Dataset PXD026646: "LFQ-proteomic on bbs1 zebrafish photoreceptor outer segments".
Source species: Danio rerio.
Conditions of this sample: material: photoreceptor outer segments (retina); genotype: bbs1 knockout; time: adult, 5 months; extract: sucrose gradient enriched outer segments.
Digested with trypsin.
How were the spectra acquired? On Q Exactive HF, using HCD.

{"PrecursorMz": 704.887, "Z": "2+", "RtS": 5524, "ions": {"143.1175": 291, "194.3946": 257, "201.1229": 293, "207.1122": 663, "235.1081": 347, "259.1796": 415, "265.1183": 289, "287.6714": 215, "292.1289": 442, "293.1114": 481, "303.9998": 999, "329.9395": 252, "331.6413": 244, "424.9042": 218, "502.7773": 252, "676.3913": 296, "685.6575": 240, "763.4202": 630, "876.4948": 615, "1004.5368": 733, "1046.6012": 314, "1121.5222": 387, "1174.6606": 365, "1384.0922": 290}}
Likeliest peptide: AYGAGLLSSISELK
Probability: 90%
Theoretical neutral mass: 1407.7609 Da; Matched intensity: 39%; Backbone bonds with an ion: 6 of 13; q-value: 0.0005; Residues the ladder does not order: A1-Y2, G5-L6, S9-K14
Identified fragments: a2 207.1122, b2 235.1081, b3 292.1289, y6 676.3913, y7 763.4202, y8 876.4948, y10 1046.6012, y12 1174.6606